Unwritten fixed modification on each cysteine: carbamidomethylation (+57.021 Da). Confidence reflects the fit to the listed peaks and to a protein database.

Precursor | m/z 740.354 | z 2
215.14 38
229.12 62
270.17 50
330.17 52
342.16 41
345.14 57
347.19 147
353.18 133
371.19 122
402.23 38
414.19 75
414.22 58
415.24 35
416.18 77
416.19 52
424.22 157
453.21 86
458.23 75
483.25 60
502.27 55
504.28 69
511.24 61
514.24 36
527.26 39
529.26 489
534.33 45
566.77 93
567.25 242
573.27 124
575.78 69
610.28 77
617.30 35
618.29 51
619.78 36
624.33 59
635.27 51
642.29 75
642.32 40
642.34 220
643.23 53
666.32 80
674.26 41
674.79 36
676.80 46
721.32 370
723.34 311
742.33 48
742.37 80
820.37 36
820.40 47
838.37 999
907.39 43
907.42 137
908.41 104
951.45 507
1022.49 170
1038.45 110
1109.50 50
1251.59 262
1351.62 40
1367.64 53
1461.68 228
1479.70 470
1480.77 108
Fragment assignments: 229.12 (b2); 330.17 (b3); 345.14 (int(DTQ)); 416.18 (int(DTQA)); 453.21 (y3); 458.23 (b4); 529.26 (b5); 566.77 (y10-H2O++); 567.25 (y4); 575.78 (y10++); 617.30 (y11-H2O++); 624.33 (b6-H2O); 642.34 (b6); 666.32 (y5); 723.34 (y6); 838.37 (y7); 951.45 (y8); 1022.49 (y9); 1251.59 (y11); 1479.70 (p)
Interpretation: IDTQALN[+0.9840]GVNYDR
Est. probability: 99%
PTMs: deamidation on N7 | Chemical formula: C62H98N18O24 | Theoretical neutral mass: 1478.7001 Da | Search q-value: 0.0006 | Source protein: TonB-dependent outer membrane receptor (CCNA_01695, A0A0H3C771) | Location: 465-477

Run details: Organism of origin: Caulobacter vibrioides NA1000. The proteins underwent trypsin digestion. Which instrument? timsTOF Pro.